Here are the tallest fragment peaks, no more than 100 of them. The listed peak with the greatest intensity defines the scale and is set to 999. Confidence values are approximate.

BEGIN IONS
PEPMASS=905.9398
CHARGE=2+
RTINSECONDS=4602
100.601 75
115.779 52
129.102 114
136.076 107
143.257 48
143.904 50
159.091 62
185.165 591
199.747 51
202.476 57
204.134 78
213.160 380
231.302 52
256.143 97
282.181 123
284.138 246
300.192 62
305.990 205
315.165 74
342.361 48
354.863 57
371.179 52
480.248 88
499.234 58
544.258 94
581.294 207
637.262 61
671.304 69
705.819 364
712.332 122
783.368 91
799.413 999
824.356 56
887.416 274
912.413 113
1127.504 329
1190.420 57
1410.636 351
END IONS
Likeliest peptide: LVSTPWSQEAMTFE(+57.02)K
Confidence: uncertain, 45%
Other contenders: LVSTPWSQEAMTFEK(+57.02) (outside chance, 30%)
Peak identities, assuming the first:
* 129.102 = y1-H2O+
* 159.091 = imm(W)
* 185.165 = a2+
* 213.160 = b2+
* 256.143 = internal PW-CO
* 282.181 = b3-H2O+
* 284.138 = internal PW
* 300.192 = b3+
* 315.165 = y2-H2O+
* 480.248 = y3+
* 499.234 = internal PWSQ
* 581.294 = y4+
* 705.819 = y11++
* 712.332 = y5+
* 783.368 = y6+
* 912.413 = y7+
* 1127.504 = y9+
* 1410.636 = y11+

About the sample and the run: Origin (species): Clostridioides difficile 630. The proteins underwent trypsin digestion. Acquired on Q Exactive HF with HCD.